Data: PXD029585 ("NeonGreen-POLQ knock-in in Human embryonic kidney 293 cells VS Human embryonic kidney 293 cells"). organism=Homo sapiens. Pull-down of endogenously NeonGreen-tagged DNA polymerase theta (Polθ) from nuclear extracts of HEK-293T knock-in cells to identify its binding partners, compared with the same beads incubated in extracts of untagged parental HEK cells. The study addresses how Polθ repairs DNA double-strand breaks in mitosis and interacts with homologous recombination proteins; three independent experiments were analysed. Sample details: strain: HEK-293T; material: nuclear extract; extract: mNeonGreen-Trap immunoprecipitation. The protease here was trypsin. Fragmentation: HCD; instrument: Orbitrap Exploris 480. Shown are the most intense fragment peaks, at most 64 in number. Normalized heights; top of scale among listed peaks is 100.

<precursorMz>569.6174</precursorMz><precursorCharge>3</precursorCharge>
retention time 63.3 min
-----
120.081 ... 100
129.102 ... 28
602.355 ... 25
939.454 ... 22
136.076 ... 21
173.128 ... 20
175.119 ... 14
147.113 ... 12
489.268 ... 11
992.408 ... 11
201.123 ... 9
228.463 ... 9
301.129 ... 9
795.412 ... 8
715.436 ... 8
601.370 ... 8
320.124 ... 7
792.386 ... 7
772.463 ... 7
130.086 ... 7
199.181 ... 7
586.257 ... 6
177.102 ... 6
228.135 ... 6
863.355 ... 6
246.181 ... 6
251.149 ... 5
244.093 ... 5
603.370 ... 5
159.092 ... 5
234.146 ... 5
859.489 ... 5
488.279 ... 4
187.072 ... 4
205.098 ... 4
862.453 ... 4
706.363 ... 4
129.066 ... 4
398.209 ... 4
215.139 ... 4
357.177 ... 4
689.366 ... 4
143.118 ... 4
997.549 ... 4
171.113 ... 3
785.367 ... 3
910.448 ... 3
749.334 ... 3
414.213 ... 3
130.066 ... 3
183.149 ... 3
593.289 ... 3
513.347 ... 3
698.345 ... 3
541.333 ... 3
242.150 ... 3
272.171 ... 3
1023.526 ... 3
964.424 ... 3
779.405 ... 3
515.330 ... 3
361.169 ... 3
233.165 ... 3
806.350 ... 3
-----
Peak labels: {"y1 +K": 147.113, "y2 +V": 246.181, "y4 +NE": 489.268, "y5 +L": 602.355, "y6 +I": 715.436, "b2 +YH": 301.129, "b3 +L": 414.213, "b5 +GD": 586.257, "b6 +Y": 749.334, "b7 +G": 806.350, "b8 +G": 863.355, "b9 +E": 992.408, "y1-H2O": 129.102, "y1-NH3": 130.086, "int. GGE": 244.093, "int. LNE": 357.177, "immonium Y": 136.076}
Hits: {"YHLGDYGGEILNEVK": 0.99}
Modified residues: none; Calculated mass: 1705.8312 Da; Explained intensity: 32%; Backbone bonds with an ion: 11 of 14; Source protein: Enhancer of polycomb homolog 2 (EPC2, Q52LR7); Location: 273-287; Protein's organism: Homo sapiens; Measured neutral mass: 1705.830 Da; Order taken from the database: Y1-H2, G4-D5, N12-E13